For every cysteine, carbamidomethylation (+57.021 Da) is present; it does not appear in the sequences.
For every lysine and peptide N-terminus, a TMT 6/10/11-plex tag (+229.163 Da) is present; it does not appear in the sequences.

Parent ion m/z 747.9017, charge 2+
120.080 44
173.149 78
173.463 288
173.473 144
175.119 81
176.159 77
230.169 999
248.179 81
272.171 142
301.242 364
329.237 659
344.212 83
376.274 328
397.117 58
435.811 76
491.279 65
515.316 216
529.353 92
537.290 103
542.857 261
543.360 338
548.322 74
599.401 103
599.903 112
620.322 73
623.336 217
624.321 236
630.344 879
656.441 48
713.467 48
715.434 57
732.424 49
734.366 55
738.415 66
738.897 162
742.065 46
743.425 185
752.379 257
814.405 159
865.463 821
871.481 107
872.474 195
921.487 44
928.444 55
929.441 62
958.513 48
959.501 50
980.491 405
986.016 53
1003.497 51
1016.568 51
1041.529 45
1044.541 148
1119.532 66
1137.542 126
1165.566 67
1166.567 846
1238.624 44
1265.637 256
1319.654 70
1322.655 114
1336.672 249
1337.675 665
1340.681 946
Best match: VWDLQ[Deamidated]SCK
Probability correct: 99%
PTMs: deamidation on Q5
Chemical formula: C61[13C]8H109N13[15N]2O19S
Mass error: -4.4 ppm
Bonds covered: 7 of 7
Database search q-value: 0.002
Protein: Putative guanine nucleotide-binding protein (CTHT_0047160, G0S9U0)
Protein positions: 176-183
Neutral mass: 1493.789 Da
Order not shown by the fragments: none
Interpreted peaks:
120.080 44 ?
173.149 78 ?
173.463 288 ?
173.473 144 ?
175.119 81 ?
176.159 77 ?
230.169 999 intact tag
248.179 81 ?
272.171 142 ?
301.242 364 a1
329.237 659 b1
344.212 83 ?
376.274 328 y1
397.117 58 ?
435.811 76 ?
491.279 65 ?
515.316 216 b2
529.353 92 ?
537.290 103 ?
542.857 261 ?
543.360 338 ?
548.322 74 ?
599.401 103 ?
599.903 112 ?
620.322 73 ?
623.336 217 y3
624.321 236 ?
630.344 879 b3
656.441 48 ?
713.467 48 ?
715.434 57 a4
732.424 49 ?
734.366 55 y4-H2O
738.415 66 ?
738.897 162 prec-H2O 2+
742.065 46 ?
743.425 185 b4
752.379 257 y4
814.405 159 ?
865.463 821 y5
871.481 107 ?
872.474 195 b5
921.487 44 ?
928.444 55 ?
929.441 62 ?
958.513 48 ?
959.501 50 b6
980.491 405 y6
986.016 53 ?
1003.497 51 ?
1016.568 51 ?
1041.529 45 ?
1044.541 148 ?
1119.532 66 b7
1137.542 126 ?
1165.566 67 ?
1166.567 846 y7
1238.624 44 ?
1265.637 256 ?
1319.654 70 ?
1322.655 114 ?
1336.672 249 ?
1337.675 665 ?
1340.681 946 ?

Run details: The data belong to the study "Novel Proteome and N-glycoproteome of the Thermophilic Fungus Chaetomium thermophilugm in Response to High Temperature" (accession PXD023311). The specimen is from Thermochaetoides thermophila. Conditions of this sample: strain: CGMCC 3.17990; material: mycelium; medium: CCM medium; time: 3 days growth; temperature: 30, 50 and 55 °C mixed in one TMT set; fraction: 1. Digestion of the proteins employed trypsin. Peptides were fragmented with HCD and the spectra were recorded on Q Exactive Plus.